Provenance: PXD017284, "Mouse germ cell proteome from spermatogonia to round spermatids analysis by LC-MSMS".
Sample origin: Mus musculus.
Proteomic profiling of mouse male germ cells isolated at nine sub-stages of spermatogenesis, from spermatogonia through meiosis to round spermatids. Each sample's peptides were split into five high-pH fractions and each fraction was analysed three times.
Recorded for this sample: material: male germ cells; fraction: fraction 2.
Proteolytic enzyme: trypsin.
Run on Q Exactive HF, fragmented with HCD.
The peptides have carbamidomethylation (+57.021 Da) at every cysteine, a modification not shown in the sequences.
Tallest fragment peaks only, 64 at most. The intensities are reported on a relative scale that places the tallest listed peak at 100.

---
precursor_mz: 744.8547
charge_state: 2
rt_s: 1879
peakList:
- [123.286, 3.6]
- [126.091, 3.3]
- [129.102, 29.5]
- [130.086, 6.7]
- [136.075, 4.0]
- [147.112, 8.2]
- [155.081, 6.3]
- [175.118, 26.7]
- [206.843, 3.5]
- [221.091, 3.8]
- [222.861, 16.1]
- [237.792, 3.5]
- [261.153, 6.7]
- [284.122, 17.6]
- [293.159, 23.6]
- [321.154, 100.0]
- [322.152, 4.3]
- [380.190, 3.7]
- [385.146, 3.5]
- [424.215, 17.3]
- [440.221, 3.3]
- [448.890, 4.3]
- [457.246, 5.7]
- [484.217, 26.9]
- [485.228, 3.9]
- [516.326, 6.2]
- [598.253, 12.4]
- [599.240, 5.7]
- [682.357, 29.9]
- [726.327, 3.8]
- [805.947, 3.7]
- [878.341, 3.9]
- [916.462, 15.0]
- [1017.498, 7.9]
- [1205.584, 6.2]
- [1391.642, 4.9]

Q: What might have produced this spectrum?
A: PGESTTSFPQPGQR - confident

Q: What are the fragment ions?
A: 155.081 b2, 175.118 y1, 284.122 b3, 380.190 internal-PQPG, 440.221 y4-NH3, 457.246 y4, 682.357 y6, 916.462 y8, 1017.498 y9, 1205.584 y11, 1391.642 y13

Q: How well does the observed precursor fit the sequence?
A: -3.8 ppm, based on a calculated m/z of 744.8575.

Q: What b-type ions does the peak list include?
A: b2 and b3.

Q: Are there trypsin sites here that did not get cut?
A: No site was missed.

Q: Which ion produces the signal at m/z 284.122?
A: m/z 284.122 corresponds to b3, i.e. the first 3 residues (PGE), charge 1+.